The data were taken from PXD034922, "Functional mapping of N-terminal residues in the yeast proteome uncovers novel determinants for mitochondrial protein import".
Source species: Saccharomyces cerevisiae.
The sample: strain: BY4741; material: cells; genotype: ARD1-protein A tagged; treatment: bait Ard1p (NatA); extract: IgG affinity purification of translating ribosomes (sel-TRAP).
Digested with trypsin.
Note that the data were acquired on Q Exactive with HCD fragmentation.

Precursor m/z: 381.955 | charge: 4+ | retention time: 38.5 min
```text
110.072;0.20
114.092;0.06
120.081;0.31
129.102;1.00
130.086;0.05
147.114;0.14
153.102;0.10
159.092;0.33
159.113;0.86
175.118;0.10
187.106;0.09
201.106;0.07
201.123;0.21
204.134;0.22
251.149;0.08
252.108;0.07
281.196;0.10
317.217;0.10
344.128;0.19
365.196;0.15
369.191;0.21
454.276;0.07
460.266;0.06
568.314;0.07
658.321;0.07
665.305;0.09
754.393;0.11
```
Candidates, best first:
1) SVKPMDIWNHIGK: 99%
Theoretical neutral mass: 1523.7919 Da | Matched intensity: 76% | Cleavages seen: 8 of 12 | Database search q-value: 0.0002 | From protein: Protein TMA108 (TMA108, P40462) | Residues: 460-472 | Residues the ladder does not order: S1-V2, K3-D6
Marked peaks:
- 147.114: y1
- 204.134: y2
- 317.217: y3
- 159.113: y3 2+
- 454.276: y4
- 568.314: y5
- 754.393: y6
- 187.106: b2
- 658.321: b6
- 129.102: y1-H2O
- 130.086: y1-NH3
- 369.191: y6-NH3 2+
- 251.149: int HI
- 252.108: int NH
- 344.128: int PMD
- 110.072: imm H
- 159.092: imm W